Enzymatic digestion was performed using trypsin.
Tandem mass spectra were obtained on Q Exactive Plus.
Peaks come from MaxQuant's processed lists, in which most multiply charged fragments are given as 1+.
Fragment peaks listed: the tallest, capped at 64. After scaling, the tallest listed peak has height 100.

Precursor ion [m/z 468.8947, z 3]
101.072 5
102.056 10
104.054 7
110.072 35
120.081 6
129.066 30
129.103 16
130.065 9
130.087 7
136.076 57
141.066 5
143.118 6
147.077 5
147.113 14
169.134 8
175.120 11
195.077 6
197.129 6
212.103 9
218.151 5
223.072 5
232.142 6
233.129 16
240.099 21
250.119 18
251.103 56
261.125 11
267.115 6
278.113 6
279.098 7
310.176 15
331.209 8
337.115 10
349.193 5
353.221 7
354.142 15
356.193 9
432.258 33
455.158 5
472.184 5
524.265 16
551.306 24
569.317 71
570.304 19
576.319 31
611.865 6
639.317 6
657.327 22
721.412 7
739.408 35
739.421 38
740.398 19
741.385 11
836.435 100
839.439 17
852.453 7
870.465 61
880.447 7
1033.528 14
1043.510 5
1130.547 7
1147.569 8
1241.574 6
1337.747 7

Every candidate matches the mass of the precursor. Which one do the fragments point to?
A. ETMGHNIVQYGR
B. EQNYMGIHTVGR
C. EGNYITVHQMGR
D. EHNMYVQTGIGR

The answer is B. The counts of b and y ions that match are 2 for A, 9 for B, 2 for C and 2 for D.

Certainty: confident
Peak labels:
175.120,y1
232.142,y2
331.209,y3
432.258,y4
569.317,y5
739.421,y7
870.465,y8
1033.528,y9
1147.569,y10
551.306,y5-H2O
721.412,y7-H2O
852.453,y8-H2O
1130.547,y10-NH3
240.099,b2-H2O
354.142,b3-H2O
102.056,a1
250.119,NY-CO internal
278.113,NY internal
101.072,imm(Q)
104.054,imm(M)
110.072,imm(H)
136.076,imm(Y)